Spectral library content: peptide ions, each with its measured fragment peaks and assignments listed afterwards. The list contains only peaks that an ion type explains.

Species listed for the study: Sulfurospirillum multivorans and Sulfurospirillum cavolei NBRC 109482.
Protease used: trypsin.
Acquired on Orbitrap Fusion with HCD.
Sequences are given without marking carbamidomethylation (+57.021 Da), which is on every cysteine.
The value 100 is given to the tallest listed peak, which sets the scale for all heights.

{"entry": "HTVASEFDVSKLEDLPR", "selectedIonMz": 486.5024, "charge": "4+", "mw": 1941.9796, "mz": [175.119, 187.108, 198.124, 199.072, 201.123, 215.103, 215.139, 216.134, 217.082, 235.108, 239.114, 243.134, 255.145, 263.103, 272.172, 304.146, 320.172, 329.219, 338.183, 385.256, 409.220, 435.756, 478.242, 479.272, 496.252, 500.283, 528.807, 586.321, 597.300, 607.285, 625.295, 629.326, 659.855, 715.371, 742.411, 870.506, 887.390, 957.538], "ab": [13, 37, 7, 14, 5, 10, 11, 42, 7, 25, 45, 17, 11, 33, 29, 8, 6, 5, 20, 57, 42, 23, 50, 60, 21, 29, 42, 83, 7, 48, 61, 63, 34, 6, 100, 19, 8, 35], "ion": ["y(1)", "int. VS", "int. SK-H2O", "int. SE-H2O", "int. TV", "int. DV", "int. LE-CO", "int. SK", "int. SE", "int. FD-CO", "b(2)", "int. LE", "y(2)-NH3", "int. FD", "y(2)", "b(6)-H2O²⁺", "b(3)-H2O", "int. SKL", "b(3)", "y(3)", "b(4)", "y(7)²⁺", "b(5)-H2O", "y(8)²⁺", "b(5)", "y(4)", "y(9)²⁺", "y(10)²⁺", "a(6)", "b(6)-H2O", "b(6)", "y(5)", "y(11)²⁺", "y(12)-H2O²⁺", "y(6)", "y(7)", "b(8)", "y(8)"]}
Confidence: high

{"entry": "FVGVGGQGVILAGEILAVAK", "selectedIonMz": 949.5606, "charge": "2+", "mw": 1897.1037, "mz": [120.081, 129.102, 147.113, 186.087, 199.180, 218.150, 219.149, 227.175, 243.109, 247.144, 298.212, 304.166, 317.218, 375.239, 388.255, 403.234, 432.261, 460.255, 501.340, 614.424, 627.326, 645.336, 684.348, 702.358, 783.416, 800.489, 801.427, 871.526, 914.509, 940.555, 984.610, 1097.693, 1196.762, 1253.784, 1284.696, 1381.844, 1438.865, 1495.885, 1651.973], "ab": [32, 24, 11, 6, 13, 21, 41, 12, 8, 38, 10, 68, 15, 41, 25, 13, 8, 7, 20, 11, 7, 12, 8, 9, 10, 46, 13, 60, 9, 12, 75, 100, 16, 61, 8, 10, 18, 55, 9], "ion": ["imm. F", "y(1)-H2O", "y(1)", "int. GQ", "int. IL-CO", "y(2)", "a(2)", "int. IL", "int. GGQ", "b(2)", "int. ILA", "b(3)", "y(3)", "a(4)", "y(4)", "b(4)", "a(5)", "b(5)", "y(5)", "y(6)", "b(7)-H2O", "b(7)", "b(8)-H2O", "b(8)", "b(9)-H2O", "y(8)", "b(9)", "y(9)", "b(10)", "precursor-H2O²⁺", "y(10)", "y(11)", "y(12)", "y(13)", "b(14)", "y(14)", "y(15)", "y(16)", "y(18)"]}
Confidence: high